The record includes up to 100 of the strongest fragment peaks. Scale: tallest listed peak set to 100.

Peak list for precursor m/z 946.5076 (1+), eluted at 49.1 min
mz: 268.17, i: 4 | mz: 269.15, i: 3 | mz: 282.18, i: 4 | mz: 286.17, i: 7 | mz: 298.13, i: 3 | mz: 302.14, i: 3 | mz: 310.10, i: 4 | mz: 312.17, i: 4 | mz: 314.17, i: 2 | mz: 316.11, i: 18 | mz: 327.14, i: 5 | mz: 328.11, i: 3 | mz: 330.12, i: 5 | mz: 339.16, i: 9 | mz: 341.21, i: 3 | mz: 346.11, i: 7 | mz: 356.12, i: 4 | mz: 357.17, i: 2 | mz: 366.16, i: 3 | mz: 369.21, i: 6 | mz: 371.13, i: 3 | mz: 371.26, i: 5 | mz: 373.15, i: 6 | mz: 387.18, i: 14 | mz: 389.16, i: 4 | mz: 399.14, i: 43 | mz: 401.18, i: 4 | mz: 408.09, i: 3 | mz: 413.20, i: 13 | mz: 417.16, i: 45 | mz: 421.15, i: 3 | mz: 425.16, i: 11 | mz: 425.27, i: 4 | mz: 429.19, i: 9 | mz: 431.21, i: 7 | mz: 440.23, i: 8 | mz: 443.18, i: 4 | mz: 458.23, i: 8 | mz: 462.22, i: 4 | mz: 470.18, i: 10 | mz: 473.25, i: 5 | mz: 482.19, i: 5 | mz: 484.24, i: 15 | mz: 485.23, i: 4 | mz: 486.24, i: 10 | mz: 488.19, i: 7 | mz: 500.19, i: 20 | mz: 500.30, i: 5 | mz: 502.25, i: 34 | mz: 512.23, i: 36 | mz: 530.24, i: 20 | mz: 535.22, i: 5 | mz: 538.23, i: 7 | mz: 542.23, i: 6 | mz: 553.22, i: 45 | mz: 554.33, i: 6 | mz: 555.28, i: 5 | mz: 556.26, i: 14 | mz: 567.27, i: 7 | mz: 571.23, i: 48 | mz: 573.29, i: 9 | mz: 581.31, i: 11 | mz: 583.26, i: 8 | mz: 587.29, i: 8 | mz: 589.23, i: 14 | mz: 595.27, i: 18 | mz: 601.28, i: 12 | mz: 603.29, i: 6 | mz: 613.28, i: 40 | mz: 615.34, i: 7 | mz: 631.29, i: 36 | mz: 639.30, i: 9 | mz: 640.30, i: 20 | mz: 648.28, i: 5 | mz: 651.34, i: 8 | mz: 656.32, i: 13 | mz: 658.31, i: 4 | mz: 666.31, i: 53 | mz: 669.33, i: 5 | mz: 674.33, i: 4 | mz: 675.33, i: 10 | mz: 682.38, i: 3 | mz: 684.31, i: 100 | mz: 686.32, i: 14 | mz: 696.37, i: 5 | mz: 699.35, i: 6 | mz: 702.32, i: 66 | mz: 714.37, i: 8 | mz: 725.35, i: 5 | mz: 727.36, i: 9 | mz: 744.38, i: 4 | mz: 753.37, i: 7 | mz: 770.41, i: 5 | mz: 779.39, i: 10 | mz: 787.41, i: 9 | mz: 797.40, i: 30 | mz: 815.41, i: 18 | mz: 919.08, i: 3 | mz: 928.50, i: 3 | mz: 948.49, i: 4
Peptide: AEDTITALL 99%
Formula: C41H71N9O16
Theoretical neutral mass: 945.5019 Da
Precursor mass error: -1.6 ppm
Backbone bonds with an ion: 6 of 8
Neutral mass: 945.500 Da
Order not shown by the fragments: A1-D3
Ions assigned:
b3: 316.11
a4: 389.16
b4-18: 399.14
b4: 417.16
internal-DTIT: 431.21
a5: 502.25
b5-18: 512.23
b5: 530.24
a6: 603.29
b6-18: 613.28
b6: 631.29
a7: 674.33
b7-18: 684.31
b7: 702.32
a8: 787.41
b8-18: 797.40
b8: 815.41
precursor-18: 928.50

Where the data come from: Sample species: Homo sapiens. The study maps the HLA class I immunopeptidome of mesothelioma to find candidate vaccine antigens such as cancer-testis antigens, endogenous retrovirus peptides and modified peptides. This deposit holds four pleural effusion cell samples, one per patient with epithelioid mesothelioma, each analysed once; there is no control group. Recorded for this sample: material: pleural effusion cells; clinical group: epithelioid malignant pleural mesothelioma; extract: HLA class I peptides (W6/32 immunoprecipitation). These peptides were analyzed without prior protease digestion. Run on Bruker Daltonics timsTOF series.